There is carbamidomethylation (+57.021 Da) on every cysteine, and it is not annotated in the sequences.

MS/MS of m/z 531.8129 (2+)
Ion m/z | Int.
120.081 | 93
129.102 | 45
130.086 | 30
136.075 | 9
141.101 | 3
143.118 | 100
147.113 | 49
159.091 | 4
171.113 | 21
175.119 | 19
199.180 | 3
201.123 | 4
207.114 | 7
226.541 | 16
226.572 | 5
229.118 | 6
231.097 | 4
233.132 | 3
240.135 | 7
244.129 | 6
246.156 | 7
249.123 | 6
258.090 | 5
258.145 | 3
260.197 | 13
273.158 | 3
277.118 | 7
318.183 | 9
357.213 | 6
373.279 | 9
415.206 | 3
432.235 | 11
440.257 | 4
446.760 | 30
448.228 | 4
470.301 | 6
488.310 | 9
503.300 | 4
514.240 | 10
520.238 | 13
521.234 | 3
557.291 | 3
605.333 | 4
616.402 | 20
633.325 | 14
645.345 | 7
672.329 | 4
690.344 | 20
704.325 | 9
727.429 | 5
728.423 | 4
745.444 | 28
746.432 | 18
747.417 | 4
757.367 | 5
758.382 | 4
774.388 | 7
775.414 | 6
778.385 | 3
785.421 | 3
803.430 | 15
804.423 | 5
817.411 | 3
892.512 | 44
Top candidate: GLFEKDILK
Estimated confidence: 99%
Next best: none found
Mods: none; Monoisotopic mass: 1061.6121 Da; Explained intensity: 74%; Bond coverage: 8 of 8; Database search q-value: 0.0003; Protein: Probable glycine dehydrogenase (decarboxylating) subunit 2 (gcvPB, A0ABX5QRC0); Location: 214-222; Protein's organism: Fervidobacterium changbaicum; Observed mass: 1061.611 Da; Cleavage: one end was not made by the enzyme
Fragment annotation: 147.113 y1, 260.197 y2, 373.279 y3, 488.310 y4, 616.402 y5, 745.444 y6, 892.512 y7, 446.760 y7(2+), 503.300 y8(2+), 171.113 b2, 318.183 b3, 690.344 b6, 803.430 b7, 129.102 y1-18, 130.086 y1-17, 470.301 y4-18, 727.429 y6-18, 728.423 y6-17, 672.329 b6-18, 785.421 b7-18, 143.118 a2, 201.123 int DI-28, 229.118 int DI, 240.135 int EK-18, 244.129 int KD, 249.123 int FE-28, 258.145 int EK, 277.118 int FE, 357.213 int KDI, 520.238 int FEKD, 120.081 immonium F

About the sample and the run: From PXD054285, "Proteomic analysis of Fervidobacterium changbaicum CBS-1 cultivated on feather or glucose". The sample derives from Fervidobacterium changbaicum. Sample details: strain: CBS-1; genome: CP026721. The sample was digested using trypsin. Analysis was carried out on Orbitrap Exploris 480.